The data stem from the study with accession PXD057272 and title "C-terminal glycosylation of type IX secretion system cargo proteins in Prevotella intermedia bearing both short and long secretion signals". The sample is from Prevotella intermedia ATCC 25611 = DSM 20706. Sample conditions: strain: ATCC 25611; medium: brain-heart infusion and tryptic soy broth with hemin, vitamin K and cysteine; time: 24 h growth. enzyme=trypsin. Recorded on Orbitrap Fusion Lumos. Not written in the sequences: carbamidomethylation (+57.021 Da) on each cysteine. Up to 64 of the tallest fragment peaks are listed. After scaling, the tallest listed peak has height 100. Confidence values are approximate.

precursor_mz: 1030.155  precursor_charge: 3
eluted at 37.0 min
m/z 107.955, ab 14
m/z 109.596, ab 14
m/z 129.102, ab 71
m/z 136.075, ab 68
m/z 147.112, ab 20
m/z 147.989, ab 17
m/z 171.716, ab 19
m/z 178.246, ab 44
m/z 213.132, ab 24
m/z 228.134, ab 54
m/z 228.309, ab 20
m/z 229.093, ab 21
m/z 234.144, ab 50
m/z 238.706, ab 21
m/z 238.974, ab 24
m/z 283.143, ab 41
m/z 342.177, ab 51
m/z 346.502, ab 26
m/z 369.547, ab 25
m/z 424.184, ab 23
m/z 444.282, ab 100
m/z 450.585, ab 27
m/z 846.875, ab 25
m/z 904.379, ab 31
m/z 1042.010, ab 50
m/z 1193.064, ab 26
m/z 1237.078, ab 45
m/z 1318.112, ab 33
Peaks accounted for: y1 at 147.11, y2 at 234.14, y4 at 444.28, y18^2 at 1042.01, b2 at 228.13, b3 at 342.18, y1-H2O at 129.10, imm. Y at 136.08
First choice: LNNLYSDADTRGTEHTFQTDYTTPLSK
Chance of being right: 0.60